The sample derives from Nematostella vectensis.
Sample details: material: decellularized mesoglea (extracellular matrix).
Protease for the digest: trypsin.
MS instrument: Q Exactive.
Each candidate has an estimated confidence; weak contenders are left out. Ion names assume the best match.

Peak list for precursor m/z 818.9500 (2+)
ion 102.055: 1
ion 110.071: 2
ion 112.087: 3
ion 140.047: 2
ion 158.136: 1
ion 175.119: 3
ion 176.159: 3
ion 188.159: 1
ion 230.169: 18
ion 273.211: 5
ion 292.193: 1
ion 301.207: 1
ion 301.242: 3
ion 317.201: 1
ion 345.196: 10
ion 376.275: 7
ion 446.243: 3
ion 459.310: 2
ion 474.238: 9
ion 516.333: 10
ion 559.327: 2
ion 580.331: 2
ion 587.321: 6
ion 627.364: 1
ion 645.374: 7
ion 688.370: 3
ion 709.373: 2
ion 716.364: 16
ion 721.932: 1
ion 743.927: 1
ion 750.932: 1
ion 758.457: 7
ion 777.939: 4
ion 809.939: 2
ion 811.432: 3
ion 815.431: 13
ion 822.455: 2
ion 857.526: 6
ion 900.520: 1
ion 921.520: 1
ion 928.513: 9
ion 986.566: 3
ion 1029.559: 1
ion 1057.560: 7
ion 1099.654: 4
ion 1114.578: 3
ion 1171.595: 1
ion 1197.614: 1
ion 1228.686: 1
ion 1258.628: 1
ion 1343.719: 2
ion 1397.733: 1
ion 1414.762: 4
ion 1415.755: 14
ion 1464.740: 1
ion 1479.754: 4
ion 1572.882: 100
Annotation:
376.275  y1 +K(+229.16)
580.331  y3 +GM(+15.99)
709.373  y4 +E
822.455  y5 +I
921.520  y6 +V
345.196  b1 +(+229.16)-D
474.238  b2 +E
587.321  b3 +L
716.364  b4 +E
815.431  b5 +V
928.513  b6 +I
1057.560  b7 +E
1114.578  b8 +G
459.310  y2-CH4SO
516.333  y3-CH4SO
645.374  y4-CH4SO
758.457  y5-CH4SO
857.526  y6-CH4SO
986.566  y7-CH4SO
1099.654  y8-CH4SO
1228.686  y9-CH4SO
1197.614  b9-CH4SO
317.201  a1
446.243  a2
559.327  a3
688.370  a4
900.520  a6
1029.559  a7
809.939  precursor-H2O++
102.055  Imm-E
230.169  cleaved tag
Likeliest peptide: (+229.16)-DELEVIEGM(+15.99)K(+229.16)
Estimated confidence: very strong
Next best: none close
Molecular formula: C65[13C]8H123N13[15N]2O24S
Backbone bonds with an ion: 9 of 9
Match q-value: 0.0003
Source protein: Heat shock protein 60 (NEMVEDRAFT_v1g178049, A7RHS7)
Neutral mass: 1635.885 Da